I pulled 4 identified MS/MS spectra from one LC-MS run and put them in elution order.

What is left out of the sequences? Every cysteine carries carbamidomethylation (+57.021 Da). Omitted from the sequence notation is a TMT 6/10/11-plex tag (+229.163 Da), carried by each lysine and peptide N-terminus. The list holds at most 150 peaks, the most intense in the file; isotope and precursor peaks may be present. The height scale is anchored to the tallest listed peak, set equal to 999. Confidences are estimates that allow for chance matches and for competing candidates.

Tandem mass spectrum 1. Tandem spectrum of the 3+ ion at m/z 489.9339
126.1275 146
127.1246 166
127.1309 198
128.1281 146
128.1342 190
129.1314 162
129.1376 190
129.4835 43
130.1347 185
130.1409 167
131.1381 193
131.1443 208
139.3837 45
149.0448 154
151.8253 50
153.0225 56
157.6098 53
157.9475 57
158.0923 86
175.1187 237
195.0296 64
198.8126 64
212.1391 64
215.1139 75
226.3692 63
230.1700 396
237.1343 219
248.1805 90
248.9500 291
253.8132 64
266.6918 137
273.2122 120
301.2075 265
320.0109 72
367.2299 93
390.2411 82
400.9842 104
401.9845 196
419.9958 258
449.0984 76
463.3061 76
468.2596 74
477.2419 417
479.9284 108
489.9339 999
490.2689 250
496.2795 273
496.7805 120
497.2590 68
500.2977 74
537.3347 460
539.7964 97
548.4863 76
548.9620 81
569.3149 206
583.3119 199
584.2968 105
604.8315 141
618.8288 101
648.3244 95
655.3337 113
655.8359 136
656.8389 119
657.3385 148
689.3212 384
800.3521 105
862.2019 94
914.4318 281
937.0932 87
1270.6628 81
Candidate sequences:
1. APRPQPDSSAGR [99%]
Calculated monoisotopic mass: 1466.7793 Da; Bonds covered: 8 of 11; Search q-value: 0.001; Precursor neutral mass: 1466.780 Da; Residues whose order the peaks leave open: P2-R3, P4-Q5, P6-D7
What each peak is: {"126.13": "tag reporter", "127.12": "tag reporter", "127.13": "tag reporter", "128.13": "tag reporter", "128.13": "tag reporter", "129.13": "tag reporter", "129.14": "tag reporter", "130.13": "tag reporter", "130.14": "tag reporter", "131.14": "tag reporter", "131.14": "tag reporter", "158.09": "y1-NH3", "175.12": "y1", "215.11": "y2-NH3", "230.17": "intact tag", "273.21": "a1", "301.21": "b1", "390.24": "b5^2", "477.24": "y5", "489.93": "p^3", "490.27": "p^3 13C", "496.28": "b7^2", "496.78": "b7^2 13C", "537.33": "b3-NH3", "539.80": "b8^2", "583.31": "b9^2", "584.30": "y11^2", "618.83": "b10^2", "689.32": "y7", "800.35": "y8-NH3", "914.43": "y9"}

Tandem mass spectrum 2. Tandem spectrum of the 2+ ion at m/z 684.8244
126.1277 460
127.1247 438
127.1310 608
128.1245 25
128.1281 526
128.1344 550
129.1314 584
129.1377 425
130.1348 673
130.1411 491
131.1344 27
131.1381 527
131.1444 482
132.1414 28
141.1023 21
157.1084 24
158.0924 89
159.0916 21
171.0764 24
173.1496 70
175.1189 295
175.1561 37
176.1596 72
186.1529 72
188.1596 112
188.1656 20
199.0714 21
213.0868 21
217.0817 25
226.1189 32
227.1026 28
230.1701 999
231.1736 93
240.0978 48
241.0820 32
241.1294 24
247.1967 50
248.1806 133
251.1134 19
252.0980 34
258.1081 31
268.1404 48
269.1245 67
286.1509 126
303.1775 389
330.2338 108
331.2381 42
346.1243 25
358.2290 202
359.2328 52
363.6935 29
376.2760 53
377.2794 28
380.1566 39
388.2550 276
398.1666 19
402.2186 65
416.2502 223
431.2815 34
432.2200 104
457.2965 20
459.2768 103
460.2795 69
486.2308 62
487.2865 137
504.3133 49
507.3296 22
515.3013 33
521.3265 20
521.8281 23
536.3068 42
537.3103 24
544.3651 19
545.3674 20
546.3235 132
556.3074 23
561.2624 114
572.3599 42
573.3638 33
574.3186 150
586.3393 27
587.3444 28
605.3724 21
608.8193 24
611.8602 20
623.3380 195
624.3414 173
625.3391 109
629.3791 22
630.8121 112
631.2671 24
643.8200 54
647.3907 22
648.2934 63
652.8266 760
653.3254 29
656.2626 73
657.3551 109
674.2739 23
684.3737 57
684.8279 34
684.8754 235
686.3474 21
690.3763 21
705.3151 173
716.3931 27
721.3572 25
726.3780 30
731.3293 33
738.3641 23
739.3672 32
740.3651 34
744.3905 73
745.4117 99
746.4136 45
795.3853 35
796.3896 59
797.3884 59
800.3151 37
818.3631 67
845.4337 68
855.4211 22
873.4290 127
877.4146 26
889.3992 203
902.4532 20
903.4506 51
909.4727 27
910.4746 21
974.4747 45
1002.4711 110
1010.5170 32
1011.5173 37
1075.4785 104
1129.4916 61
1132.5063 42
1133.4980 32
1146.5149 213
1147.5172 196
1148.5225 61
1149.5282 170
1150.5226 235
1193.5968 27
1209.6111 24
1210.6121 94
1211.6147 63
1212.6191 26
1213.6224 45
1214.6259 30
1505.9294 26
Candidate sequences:
1. WASM(ox)SEEQR [99%]
Calculated monoisotopic mass: 1367.6343 Da; Bonds covered: 8 of 8; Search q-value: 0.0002; Precursor neutral mass: 1367.634 Da; Residues whose order the peaks leave open: none
What each peak is: {"126.13": "tag reporter", "127.12": "tag reporter", "127.13": "tag reporter", "128.12": "tag reporter", "128.13": "tag reporter", "128.13": "tag reporter", "129.13": "tag reporter", "129.14": "tag reporter", "130.13": "tag reporter", "130.14": "tag reporter", "131.13": "tag reporter", "131.14": "tag reporter", "131.14": "tag reporter", "132.14": "tag reporter 13C", "157.11": "y1-H2O", "158.09": "y1-NH3", "159.09": "imm. W", "175.12": "y1", "230.17": "intact tag", "231.17": "intact tag 13C", "286.15": "y2-NH3", "303.18": "y2", "346.12": "SEE internal", "388.26": "a1", "398.17": "y6^2", "416.25": "b1", "432.22": "y3", "487.29": "b2", "546.32": "a3", "556.31": "b3-H2O", "561.26": "y4", "574.32": "b3", "631.27": "y5-NH3", "648.29": "y5", "652.83": "p-CH4SO^2", "653.33": "p-CH4SO^2 13C", "657.36": "b4-CH4SO", "684.83": "p^2", "721.36": "b4", "731.33": "y6-CH4SO", "744.39": "b5-CH4SO", "818.36": "y7-CH4SO", "873.43": "b6-CH4SO", "889.40": "y8-CH4SO", "1002.47": "b7-CH4SO"}

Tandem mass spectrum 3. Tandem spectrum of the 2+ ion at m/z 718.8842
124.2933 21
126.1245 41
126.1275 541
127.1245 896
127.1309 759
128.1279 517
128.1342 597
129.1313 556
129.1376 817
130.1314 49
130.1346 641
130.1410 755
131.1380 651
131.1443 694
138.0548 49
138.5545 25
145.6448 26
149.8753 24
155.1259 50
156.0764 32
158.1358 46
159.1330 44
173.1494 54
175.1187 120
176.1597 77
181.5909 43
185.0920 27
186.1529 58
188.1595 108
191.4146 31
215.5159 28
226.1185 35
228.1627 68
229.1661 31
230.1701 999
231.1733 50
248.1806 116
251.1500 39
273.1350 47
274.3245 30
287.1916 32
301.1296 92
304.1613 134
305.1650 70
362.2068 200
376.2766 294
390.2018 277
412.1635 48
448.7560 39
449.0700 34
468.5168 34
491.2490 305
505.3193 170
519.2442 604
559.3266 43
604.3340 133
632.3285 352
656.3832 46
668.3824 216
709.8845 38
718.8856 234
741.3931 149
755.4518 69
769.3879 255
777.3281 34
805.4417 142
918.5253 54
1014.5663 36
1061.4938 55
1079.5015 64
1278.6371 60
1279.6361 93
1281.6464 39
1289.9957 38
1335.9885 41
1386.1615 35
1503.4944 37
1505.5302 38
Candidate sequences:
1. CELHYEK [99%]
Calculated monoisotopic mass: 1435.7535 Da; Bonds covered: 6 of 6; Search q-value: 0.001; Precursor neutral mass: 1435.754 Da; Residues whose order the peaks leave open: none
What each peak is: {"126.12": "tag reporter", "126.13": "tag reporter", "127.12": "tag reporter", "127.13": "tag reporter", "128.13": "tag reporter", "128.13": "tag reporter", "129.13": "tag reporter", "129.14": "tag reporter", "130.13": "tag reporter", "130.13": "tag reporter", "130.14": "tag reporter", "131.14": "tag reporter", "131.14": "tag reporter", "230.17": "intact tag", "231.17": "intact tag 13C", "251.15": "LH internal", "273.14": "HY-CO internal", "301.13": "HY internal", "362.21": "a1", "376.28": "y1", "390.20": "b1", "491.25": "a2", "505.32": "y2", "519.24": "b2", "604.33": "a3", "632.33": "b3", "668.38": "y3", "709.88": "p-H2O^2", "718.89": "p^2", "741.39": "a4", "769.39": "b4", "805.44": "y4", "918.53": "y5", "1061.49": "b6"}

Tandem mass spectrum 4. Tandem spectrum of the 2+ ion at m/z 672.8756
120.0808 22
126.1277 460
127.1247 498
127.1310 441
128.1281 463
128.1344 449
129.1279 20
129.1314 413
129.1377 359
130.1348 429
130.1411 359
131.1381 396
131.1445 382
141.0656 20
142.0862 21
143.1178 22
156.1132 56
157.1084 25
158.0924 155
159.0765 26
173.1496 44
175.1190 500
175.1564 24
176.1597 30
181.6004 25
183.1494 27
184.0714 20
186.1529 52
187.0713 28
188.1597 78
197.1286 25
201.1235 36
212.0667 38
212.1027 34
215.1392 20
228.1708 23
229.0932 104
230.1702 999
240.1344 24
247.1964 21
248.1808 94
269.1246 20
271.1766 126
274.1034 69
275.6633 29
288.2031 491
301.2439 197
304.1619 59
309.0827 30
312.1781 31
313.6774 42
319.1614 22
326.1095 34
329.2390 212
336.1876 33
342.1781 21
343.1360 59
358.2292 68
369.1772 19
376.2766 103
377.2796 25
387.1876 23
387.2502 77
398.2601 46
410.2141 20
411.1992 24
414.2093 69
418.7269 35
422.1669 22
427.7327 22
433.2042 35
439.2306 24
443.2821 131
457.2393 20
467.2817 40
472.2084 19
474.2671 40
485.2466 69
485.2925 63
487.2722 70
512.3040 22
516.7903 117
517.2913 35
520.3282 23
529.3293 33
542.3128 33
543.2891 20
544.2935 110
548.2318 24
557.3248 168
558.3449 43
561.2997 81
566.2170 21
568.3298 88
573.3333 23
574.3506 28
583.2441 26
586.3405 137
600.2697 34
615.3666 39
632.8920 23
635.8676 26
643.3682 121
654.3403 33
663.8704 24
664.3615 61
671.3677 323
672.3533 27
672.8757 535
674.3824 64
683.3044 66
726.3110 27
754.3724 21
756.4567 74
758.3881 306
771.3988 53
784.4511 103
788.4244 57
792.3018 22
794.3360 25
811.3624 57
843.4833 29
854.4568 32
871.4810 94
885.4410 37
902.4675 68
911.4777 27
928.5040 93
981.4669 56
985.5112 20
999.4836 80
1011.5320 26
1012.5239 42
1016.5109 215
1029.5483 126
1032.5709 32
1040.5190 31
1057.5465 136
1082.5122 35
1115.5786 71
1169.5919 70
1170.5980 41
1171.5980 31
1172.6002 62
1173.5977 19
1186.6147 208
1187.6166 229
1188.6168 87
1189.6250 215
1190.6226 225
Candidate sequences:
1. VNNNLSGELR [99%]
Calculated monoisotopic mass: 1343.7360 Da; Bonds covered: 8 of 9; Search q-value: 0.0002; Precursor neutral mass: 1343.737 Da; Residues whose order the peaks leave open: N4-L5
What each peak is: {"126.13": "tag reporter", "127.12": "tag reporter", "127.13": "tag reporter", "128.13": "tag reporter", "128.13": "tag reporter", "129.13": "tag reporter", "129.13": "tag reporter", "129.14": "tag reporter", "130.13": "tag reporter", "130.14": "tag reporter", "131.14": "tag reporter", "131.14": "tag reporter", "157.11": "y1-H2O", "158.09": "y1-NH3", "175.12": "y1", "230.17": "intact tag", "271.18": "y2-NH3", "274.10": "SGE internal", "288.20": "y2", "301.24": "a1", "329.24": "b1", "342.18": "NNL internal", "343.14": "NNN internal", "387.19": "LSGE internal", "443.28": "b2", "457.24": "y4-NH3", "474.27": "y4", "529.33": "a3", "543.29": "y5-H2O", "557.32": "b3", "561.30": "y5", "654.34": "b4-NH3", "663.87": "p-H2O^2", "664.36": "p-NH3^2", "672.88": "p^2", "756.46": "a5", "771.40": "y7-NH3", "784.45": "b5", "788.42": "y7", "843.48": "a6", "854.46": "b6-NH3", "871.48": "b6", "885.44": "y8-NH3", "902.47": "y8", "911.48": "b7-NH3", "928.50": "b7", "999.48": "y9-NH3", "1016.51": "y9", "1029.55": "a8", "1040.52": "b8-NH3", "1057.55": "b8"}

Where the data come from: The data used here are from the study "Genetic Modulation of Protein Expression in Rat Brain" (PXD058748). Source organism: Rattus norvegicus. Recorded for this sample: material: whole brain. Protein digestion was performed with trypsin. The peptide ions were fragmented by HCD; the mass spectrometer was Orbitrap Fusion.